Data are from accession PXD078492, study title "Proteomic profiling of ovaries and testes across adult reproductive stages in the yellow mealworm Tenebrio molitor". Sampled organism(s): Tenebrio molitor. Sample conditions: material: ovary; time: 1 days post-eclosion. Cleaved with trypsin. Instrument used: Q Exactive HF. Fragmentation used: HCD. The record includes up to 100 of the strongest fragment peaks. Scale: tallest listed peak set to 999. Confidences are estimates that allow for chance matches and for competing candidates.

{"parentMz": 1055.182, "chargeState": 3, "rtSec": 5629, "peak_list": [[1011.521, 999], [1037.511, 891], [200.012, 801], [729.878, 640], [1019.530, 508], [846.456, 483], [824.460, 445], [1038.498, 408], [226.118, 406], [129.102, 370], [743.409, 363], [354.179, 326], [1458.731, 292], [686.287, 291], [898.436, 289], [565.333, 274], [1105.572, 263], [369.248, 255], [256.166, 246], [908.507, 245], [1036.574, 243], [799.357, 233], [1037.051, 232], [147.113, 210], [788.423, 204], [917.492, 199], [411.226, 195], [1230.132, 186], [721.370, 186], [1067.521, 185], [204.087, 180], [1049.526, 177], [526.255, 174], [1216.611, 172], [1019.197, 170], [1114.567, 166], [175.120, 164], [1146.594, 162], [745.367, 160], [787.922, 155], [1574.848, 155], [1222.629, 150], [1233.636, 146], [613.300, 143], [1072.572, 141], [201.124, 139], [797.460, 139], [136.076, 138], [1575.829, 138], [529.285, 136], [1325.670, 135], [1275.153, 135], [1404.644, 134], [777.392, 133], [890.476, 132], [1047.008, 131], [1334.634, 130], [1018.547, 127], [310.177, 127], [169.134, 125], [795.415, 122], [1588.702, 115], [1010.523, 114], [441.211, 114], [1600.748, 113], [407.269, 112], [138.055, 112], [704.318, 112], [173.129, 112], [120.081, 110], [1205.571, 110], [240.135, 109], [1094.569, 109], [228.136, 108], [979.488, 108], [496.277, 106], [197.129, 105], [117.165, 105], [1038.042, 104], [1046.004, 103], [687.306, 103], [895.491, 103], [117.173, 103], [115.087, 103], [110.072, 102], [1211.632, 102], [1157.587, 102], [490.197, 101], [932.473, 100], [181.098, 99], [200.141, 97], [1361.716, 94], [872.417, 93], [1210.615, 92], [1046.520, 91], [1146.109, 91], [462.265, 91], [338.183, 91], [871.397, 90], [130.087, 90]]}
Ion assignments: 147.113 [y1 +K] | 795.415 [y7] | 908.507 [y8 +I] | 1094.569 [y10 +AD] | 1222.629 [y11 +Q] | 1574.848 [y15] | 787.922 [y15 2+] | 1230.132 [y24 2+] | 704.318 [b7] | 1114.567 [b11] | 1588.702 [b16] | 129.102 [y1-H2O] | 130.087 [y1-NH3] | 110.072 [immonium H] | 120.081 [immonium F] | 788.423 [y15 2+ 13C]
Possible sequences:
  GFGFGHTPTLVC[Carbamidomethyl]ADGAPAAIQADIRPNSGHK picked at isotope +1 | more likely than not, 80%